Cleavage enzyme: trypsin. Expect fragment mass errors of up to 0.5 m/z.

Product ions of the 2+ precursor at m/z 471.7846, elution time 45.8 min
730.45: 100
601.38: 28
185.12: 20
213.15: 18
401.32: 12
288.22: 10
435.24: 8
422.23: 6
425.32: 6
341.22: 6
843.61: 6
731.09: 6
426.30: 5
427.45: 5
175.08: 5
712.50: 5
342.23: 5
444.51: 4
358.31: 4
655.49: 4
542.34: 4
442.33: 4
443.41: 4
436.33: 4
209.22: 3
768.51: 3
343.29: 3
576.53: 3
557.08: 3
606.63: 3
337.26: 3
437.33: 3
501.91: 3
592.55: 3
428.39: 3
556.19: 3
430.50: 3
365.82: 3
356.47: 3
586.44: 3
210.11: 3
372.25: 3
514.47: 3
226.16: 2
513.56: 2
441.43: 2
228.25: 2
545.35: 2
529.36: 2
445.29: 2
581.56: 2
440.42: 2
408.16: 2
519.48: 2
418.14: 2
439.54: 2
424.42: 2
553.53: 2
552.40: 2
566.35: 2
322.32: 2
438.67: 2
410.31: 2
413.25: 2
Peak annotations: y1 = 175.08; a2 = 185.12; b2 = 213.15; y2 = 288.22; y3 = 401.32; b5 = 542.34; y5 = 601.38; b6 = 655.49; y6-H2O = 712.50; y6 = 730.45; b7 = 768.51; y7 = 843.61
Match: VLEEALLR
Probability correct: 0.99
Monoisotopic mass: 941.5546 Da; Error: +0.1 ppm; Explained intensity: 57%; Bonds covered: 6 of 7; Stretches of unproven order: E4-A5